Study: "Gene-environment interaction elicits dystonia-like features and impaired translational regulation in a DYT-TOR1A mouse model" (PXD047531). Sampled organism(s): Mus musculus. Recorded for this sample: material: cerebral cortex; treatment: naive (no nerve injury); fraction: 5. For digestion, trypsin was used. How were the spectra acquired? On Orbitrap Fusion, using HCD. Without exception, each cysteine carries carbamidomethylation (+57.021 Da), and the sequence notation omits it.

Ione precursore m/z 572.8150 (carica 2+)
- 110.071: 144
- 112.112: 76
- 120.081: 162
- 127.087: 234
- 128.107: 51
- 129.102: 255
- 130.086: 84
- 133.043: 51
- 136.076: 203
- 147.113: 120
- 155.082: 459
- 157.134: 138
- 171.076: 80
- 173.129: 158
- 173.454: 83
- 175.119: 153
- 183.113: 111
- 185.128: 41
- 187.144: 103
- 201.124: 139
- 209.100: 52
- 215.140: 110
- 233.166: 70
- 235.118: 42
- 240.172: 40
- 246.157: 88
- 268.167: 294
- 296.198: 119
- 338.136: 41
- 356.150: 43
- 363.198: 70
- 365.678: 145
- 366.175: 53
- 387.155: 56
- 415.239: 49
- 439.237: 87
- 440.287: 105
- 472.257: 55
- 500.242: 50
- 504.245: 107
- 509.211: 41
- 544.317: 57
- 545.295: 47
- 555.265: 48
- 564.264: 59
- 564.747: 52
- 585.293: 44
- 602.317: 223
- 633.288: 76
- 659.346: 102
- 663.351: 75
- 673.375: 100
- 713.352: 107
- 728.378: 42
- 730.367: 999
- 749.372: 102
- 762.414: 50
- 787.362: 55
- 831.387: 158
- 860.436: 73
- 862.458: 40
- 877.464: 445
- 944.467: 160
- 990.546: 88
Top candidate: (+26.02)-GALFGANANRK - fairly high
PTMs: an acetaldehyde adduct on the N-terminus
Cleavages seen: 6 of 10
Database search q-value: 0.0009
Protein: V-type proton ATPase subunit E 1 (Atp6v1e1, P50518)
Location: 213-223
Organism: Mus musculus
Measured neutral mass: 1143.615 Da
Explained peaks: 147.113 (y(1)) | 673.375 (y(6)) | 877.464 (y(8)) | 439.237 (y(8)²⁺) | 990.546 (y(9)) | 155.082 (b(2)) | 268.167 (b(3)) | 415.239 (b(4)) | 472.257 (b(5)) | 728.378 (b(8)) | 129.102 (y(1)-H2O) | 130.086 (y(1)-NH3) | 860.436 (y(8)-NH3) | 127.087 (a(2)) | 240.172 (a(3)) | 120.081 (imm(F))